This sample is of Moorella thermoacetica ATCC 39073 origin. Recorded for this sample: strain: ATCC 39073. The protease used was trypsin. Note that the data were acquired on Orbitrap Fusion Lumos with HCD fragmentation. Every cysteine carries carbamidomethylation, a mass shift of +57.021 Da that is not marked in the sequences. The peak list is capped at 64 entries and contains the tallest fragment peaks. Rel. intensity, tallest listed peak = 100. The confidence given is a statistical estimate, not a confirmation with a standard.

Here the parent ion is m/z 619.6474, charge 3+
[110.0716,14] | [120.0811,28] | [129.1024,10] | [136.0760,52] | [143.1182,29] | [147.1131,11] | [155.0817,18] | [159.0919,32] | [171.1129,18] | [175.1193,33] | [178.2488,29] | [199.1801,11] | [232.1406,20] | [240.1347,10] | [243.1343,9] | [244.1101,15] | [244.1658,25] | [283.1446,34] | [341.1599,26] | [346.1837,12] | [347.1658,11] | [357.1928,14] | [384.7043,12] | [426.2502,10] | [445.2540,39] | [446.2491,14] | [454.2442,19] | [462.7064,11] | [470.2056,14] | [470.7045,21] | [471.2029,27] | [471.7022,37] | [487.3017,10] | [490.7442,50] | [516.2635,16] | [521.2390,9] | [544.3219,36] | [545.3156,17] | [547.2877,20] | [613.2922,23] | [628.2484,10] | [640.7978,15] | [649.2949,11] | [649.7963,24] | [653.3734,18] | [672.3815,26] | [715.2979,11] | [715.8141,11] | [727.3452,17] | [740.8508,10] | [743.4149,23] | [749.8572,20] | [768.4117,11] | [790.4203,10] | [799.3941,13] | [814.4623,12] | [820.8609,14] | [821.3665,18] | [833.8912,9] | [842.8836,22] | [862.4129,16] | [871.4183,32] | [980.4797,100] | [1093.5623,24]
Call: FYPGWLLPDDHELVR [fairly confident, 90%]
Modified residues: none
Elemental formula: C89H125N21O23
Precursor error: -2.9 ppm
Explained intensity: 36%
Order not shown by the fragments: F1-L6, P8-D9, H11-V14
Assignments:
110.07 → Imm-H
120.08 → Imm-F
136.08 → Imm-Y
159.09 → Imm-W
175.12 → y1+
283.14 → a2+
341.16 → int PGW
357.19 → int GWL
384.70 → y6++
454.24 → int PGWL
490.74 → y8++
547.29 → y9++
653.37 → y5+
980.48 → y8+
1093.56 → y9+